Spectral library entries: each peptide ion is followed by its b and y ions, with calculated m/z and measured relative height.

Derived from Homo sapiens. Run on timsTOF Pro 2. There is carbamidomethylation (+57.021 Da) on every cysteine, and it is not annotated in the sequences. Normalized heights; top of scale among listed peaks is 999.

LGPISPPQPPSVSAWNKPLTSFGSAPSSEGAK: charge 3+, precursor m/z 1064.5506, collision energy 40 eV
1201.603 : 999 <y24^2+>
268.166 : 686 <b3>
1153.077 : 654 <y23^2+>
1362.685 : 597 <y27^2+>
746.368 : 569 <y8>
1037.490 : 557 <y11>
381.250 : 495 <b4>
468.282 : 455 <b5>
790.446 : 333 <b8>
890.421 : 296 <y10>
675.331 : 284 <y7>
1071.583 : 191 <b11>

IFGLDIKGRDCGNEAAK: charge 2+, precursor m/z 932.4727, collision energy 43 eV
546.292 : 999 <b5>
261.160 : 738 <b2>
431.265 : 570 <b4>
659.376 : 532 <b6>
1318.653 : 425 <y12>
318.181 : 420 <b3>
1205.569 : 383 <y11>
1433.680 : 182 <y13>
532.273 : 47 <y5>

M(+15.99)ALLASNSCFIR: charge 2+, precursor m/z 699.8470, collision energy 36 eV
516.285 : 999 <b5>
332.164 : 896 <b3>
682.334 : 765 <y5>
804.392 : 711 <b8>
595.302 : 690 <y4>
1180.614 : 679 <y10>
796.377 : 543 <y6>
883.409 : 494 <y7>
954.446 : 494 <y8>
1067.530 : 315 <y9>

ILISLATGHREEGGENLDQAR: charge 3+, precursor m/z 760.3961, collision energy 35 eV
970.464 : 999 <y18^2+>
769.482 : 783 <b8>
374.215 : 738 <y3>
953.487 : 674 <b18^2+>
1083.549 : 664 <y20^2+>
687.324 : 609 <y12^2+>
1017.516 : 577 <b19^2+>
540.376 : 532 <b5>
926.948 : 500 <y17^2+>
660.867 : 467 <b12^2+>
427.292 : 438 <b4>
611.413 : 409 <b6>
834.888 : 409 <y15^2+>
1027.006 : 396 <y19^2+>
716.369 : 393 <y6>
755.853 : 390 <y13^2+>
870.406 : 326 <y16^2+>

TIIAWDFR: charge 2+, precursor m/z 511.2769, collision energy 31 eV
807.415 : 999 <y6>
694.331 : 839 <y5>
623.294 : 769 <y4>
322.187 : 378 <y2>
437.214 : 259 <y3>
215.139 : 202 <b2>
920.499 : 191 <y7>
399.260 : 168 <b4>

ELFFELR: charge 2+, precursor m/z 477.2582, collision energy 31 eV
564.314 : 999 <y4>
417.246 : 891 <y3>
711.382 : 752 <y5>
824.466 : 272 <y6>
288.203 : 248 <y2>
537.271 : 187 <b4>
243.134 : 135 <b2>

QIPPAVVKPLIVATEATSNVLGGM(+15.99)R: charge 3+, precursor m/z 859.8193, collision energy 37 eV
1015.088 : 999 <b20^2+>
511.258 : 883 <y10^2+>
436.197 : 747 <y4>
575.780 : 747 <y11^2+>
626.304 : 662 <y12^2+>
950.472 : 662 <y9>
778.974 : 647 <b15^2+>
606.361 : 620 <b6>
1168.654 : 610 <y23^2+>
648.350 : 562 <y6>
1120.128 : 500 <y22^2+>
549.281 : 458 <y5>
379.176 : 442 <y3>
849.425 : 426 <y8>
1021.510 : 394 <y10>
762.393 : 289 <y7>